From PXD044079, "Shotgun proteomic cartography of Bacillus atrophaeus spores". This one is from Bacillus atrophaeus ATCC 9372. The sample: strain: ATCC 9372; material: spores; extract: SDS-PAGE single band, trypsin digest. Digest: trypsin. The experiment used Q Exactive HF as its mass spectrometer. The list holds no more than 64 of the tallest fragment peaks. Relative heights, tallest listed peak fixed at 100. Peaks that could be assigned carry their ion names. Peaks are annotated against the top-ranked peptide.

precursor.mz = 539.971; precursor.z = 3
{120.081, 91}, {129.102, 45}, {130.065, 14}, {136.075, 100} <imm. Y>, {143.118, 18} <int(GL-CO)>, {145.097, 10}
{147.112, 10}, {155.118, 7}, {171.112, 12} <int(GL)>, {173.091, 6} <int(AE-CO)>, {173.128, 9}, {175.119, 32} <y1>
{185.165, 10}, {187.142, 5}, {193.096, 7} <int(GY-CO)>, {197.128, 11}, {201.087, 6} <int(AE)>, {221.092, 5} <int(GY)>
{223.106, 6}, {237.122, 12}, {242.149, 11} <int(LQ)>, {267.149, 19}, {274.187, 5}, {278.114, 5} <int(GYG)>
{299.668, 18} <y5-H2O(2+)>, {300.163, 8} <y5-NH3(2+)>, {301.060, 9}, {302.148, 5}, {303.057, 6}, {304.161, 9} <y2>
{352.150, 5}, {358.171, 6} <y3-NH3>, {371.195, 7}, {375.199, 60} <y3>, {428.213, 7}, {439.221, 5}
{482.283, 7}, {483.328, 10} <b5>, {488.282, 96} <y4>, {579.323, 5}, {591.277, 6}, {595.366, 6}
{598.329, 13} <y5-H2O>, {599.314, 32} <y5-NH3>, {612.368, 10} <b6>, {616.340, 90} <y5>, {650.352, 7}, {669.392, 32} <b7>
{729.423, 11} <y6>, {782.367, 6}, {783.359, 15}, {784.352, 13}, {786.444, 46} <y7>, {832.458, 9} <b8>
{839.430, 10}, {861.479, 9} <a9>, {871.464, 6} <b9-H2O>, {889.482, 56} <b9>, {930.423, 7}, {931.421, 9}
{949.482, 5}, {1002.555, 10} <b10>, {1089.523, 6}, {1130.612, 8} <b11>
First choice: KIAGLEGYGLQIAER
Estimated probability: 99%
Modified residues: none
Molecular formula: C72H120N20O22
Matched intensity: 65%
Bond coverage: 10 of 14
Protein: Riboflavin biosynthesis protein RibBA (ribBA, A0ABM5LY42)
Position in protein: 356-370
Species: Bacillus atrophaeus
Observed mass: 1616.891 Da
Order taken from the database: K1-L5